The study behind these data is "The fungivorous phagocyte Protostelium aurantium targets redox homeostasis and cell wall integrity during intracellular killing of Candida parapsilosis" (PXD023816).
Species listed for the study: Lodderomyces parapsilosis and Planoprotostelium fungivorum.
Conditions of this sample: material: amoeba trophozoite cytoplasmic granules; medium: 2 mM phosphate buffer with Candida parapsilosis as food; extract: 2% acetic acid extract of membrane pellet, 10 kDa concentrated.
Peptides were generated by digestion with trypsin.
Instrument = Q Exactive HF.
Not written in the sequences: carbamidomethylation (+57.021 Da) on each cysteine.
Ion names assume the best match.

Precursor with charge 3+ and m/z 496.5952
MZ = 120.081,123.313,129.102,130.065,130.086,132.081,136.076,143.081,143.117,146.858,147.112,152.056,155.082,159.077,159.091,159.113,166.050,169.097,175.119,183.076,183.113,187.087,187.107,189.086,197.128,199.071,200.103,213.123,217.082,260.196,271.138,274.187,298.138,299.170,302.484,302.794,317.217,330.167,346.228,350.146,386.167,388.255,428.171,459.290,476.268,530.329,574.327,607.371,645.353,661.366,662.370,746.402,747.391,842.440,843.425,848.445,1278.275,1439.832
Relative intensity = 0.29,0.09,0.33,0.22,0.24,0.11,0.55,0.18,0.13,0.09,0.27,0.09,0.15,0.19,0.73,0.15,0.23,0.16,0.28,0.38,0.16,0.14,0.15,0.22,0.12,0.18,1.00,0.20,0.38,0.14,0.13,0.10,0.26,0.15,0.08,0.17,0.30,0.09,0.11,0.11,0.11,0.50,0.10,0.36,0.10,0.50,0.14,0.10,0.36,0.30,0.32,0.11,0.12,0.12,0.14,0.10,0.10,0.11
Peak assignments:
129.102 y1-18
130.086 y1-17
147.112 y1
159.113 y3^2
183.076 b2-17
200.103 b2
260.196 y2
271.138 int AAAG
299.170 b3
317.217 y3
330.167 int SEL
388.255 y4
459.290 y5
530.329 y6
645.353 y7
746.402 y8
842.440 y9-18
843.425 b8
Proposed sequence: AQVSELNTDAAAGLK (very high)
Elemental formula: C62H106N18O24
Calculated monoisotopic mass: 1486.7627 Da
Precursor error: +0.7 ppm
Bond coverage: 10 of 14
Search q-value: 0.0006
Protein: Ice nucleation protein (PROFUN_00189, A0A2P6P0Y4)
Taxon: Planoprotostelium fungivorum
Precursor neutral mass: 1486.764 Da
Residues the ladder does not order: A1-Q2, S4-N7